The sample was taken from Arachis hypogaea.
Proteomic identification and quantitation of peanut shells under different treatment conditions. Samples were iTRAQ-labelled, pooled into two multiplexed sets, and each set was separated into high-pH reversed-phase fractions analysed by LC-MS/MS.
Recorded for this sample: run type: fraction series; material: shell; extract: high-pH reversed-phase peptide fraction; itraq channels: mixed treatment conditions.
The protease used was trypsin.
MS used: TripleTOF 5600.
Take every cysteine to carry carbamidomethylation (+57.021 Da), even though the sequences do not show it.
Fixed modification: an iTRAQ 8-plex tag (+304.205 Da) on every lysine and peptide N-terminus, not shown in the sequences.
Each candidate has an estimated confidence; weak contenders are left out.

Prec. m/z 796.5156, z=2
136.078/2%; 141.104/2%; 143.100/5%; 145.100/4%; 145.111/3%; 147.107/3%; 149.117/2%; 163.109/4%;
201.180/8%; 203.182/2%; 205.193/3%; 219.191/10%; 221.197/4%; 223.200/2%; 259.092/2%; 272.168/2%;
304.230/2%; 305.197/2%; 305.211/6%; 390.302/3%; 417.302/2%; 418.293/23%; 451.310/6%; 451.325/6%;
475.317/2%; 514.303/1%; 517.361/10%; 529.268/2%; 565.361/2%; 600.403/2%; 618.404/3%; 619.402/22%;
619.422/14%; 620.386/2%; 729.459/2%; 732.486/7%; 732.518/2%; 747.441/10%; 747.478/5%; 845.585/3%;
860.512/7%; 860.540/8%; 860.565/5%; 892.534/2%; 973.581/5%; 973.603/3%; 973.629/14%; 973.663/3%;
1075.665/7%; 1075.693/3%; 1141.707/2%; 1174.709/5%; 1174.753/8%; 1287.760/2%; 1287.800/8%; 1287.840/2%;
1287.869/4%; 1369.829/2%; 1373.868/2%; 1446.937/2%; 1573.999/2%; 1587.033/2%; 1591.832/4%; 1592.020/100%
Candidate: IVTEILPAK
Certainty: confident, 99%
Other possibilities: none in contention
Calculated monoisotopic mass: 1591.0170 Da
Precursor mass error: -0.2 ppm
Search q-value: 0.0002
Observed mass: 1591.017 Da
Order not fixed by the main ion series: P7-A8
Labelled peaks: intact tag = 305.211, a1 = 390.302, b1 = 418.293, y1 = 451.325, b2 = 517.361, b3-H2O = 600.403, b3 = 618.404, y3 = 619.402, b4-H2O = 729.459, y4 = 732.486, b4 = 747.441, y5 = 845.585, b5 = 860.540, b6 = 973.629, y7 = 1075.665, b8 = 1141.707, y8 = 1174.753, precursor = 1592.020